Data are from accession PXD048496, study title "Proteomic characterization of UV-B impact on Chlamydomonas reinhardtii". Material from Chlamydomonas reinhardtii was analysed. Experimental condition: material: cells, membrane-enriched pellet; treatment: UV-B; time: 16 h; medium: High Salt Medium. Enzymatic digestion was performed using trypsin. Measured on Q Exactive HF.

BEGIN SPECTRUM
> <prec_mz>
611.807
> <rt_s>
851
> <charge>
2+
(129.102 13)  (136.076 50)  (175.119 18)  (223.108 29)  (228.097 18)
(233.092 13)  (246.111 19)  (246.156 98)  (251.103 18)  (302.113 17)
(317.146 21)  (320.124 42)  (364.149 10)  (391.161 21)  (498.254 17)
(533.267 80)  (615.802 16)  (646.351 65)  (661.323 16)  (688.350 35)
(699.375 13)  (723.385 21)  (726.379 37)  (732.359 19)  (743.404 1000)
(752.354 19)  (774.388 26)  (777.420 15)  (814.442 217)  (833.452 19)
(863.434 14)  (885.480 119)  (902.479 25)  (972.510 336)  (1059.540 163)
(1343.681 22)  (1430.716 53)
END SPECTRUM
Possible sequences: {"YSSAAPLTADAR": "99%"}
Calculated mass: 1221.5990 Da
Bond coverage: 9 of 11
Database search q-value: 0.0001
Source protein: PsbP C-terminal domain-containing protein (CHLRE_07g328200v5, A8IHH9)
Protein positions: 130-141
Taxon: Chlamydomonas reinhardtii
Residues the ladder does not order: T8-D10
Fragment assignments:
136.076 → imm. Y
175.119 → y1
223.108 → a2
233.092 → b2-H2O
246.156 → y2
251.103 → b2
317.146 → internal SSAA
320.124 → b3-H2O
391.161 → b4-H2O
498.254 → internal PLTAD
533.267 → y5
646.351 → y6
726.379 → y7-NH3
743.404 → y7
814.442 → y8
885.480 → y9
972.510 → y10
1059.540 → y11